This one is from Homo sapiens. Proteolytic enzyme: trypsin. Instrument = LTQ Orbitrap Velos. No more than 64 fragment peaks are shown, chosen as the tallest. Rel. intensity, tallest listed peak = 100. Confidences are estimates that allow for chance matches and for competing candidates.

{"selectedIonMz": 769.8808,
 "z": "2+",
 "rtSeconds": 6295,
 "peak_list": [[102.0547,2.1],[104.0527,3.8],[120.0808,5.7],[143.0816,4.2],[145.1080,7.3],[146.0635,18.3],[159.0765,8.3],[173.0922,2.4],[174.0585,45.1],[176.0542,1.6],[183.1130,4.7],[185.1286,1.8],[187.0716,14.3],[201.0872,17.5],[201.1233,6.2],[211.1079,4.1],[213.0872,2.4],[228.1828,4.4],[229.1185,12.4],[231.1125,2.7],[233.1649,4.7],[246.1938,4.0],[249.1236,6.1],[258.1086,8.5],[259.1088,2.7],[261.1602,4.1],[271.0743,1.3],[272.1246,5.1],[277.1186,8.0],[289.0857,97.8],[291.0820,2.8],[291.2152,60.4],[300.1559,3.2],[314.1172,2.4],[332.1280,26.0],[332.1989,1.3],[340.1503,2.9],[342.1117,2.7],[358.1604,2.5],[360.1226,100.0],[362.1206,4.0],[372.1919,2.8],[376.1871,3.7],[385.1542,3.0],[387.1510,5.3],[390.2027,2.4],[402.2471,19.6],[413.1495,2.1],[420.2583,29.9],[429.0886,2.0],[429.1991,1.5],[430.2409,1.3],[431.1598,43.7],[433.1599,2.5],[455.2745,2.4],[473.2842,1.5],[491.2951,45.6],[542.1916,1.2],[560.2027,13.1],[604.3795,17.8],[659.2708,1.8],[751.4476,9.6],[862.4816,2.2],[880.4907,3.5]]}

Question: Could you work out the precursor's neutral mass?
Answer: The value is 1537.747 Da, the product of (m/z − 1.00728) and 2.

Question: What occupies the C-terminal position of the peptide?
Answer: It is lysine (K).

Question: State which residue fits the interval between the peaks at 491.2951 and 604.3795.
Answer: The match is leucine or isoleucine (L/I): gap 113.0844, residue mass 113.0841.

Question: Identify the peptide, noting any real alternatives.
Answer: (ac)-MDAAEVEFLAEK(itraq4)
Conf.: 99%

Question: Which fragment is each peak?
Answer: 102.0547 (immonium E) | 104.0527 (immonium M) | 120.0808 (immonium F) | 143.0816 (internal AA) | 145.1080 (cleaved tag) | 146.0635 (a1) | 159.0765 (internal DA-CO) | 173.0922 (internal AE-CO) | 174.0585 (b1) | 185.1286 (internal LA) | 187.0716 (internal DA) | 201.0872 (internal AE) | 201.1233 (internal EV-CO) | 211.1079 (internal EV-H2O) | 229.1185 (internal EV) | 233.1649 (internal FL-CO) | 249.1236 (internal EF-CO) | 258.1086 (internal DAA) | 259.1088 (internal EF-H2O) | 261.1602 (internal FL) | 271.0743 (b2-H2O) | 272.1246 (internal AAE) | 277.1186 (internal EF) | 289.0857 (b2) | 291.2152 (y1) | 300.1559 (internal AEV) | 332.1280 (a3) | 332.1989 (internal FLA) | 340.1503 (internal EVE-H2O) | 342.1117 (b3-H2O) | 358.1604 (internal EVE) | 360.1226 (b3) | 372.1919 (internal EFL-H2O) | 376.1871 (internal VEF) | 387.1510 (internal DAAE) | 390.2027 (internal EFL) | 402.2471 (y2-H2O) | 413.1495 (b4-H2O) | 420.2583 (y2) | 429.1991 (internal AEVE) | 431.1598 (b4) | 473.2842 (y3-H2O) | 491.2951 (y3) | 542.1916 (b5-H2O) | 560.2027 (b5) | 604.3795 (y4) | 659.2708 (b6) | 751.4476 (y5) | 862.4816 (y6-H2O) | 880.4907 (y6)

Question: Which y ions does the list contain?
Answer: y1, y2, y3, y4, y5 and y6.

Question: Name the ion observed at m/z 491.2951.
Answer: The ion y3 accounts for m/z 491.2951: the last 3 residues (AEK), charge 1+.

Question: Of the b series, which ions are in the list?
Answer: b1, b2, b3, b4, b5 and b6.

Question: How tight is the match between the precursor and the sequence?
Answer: Against the calculated m/z of 769.8801, the error is +0.9 ppm.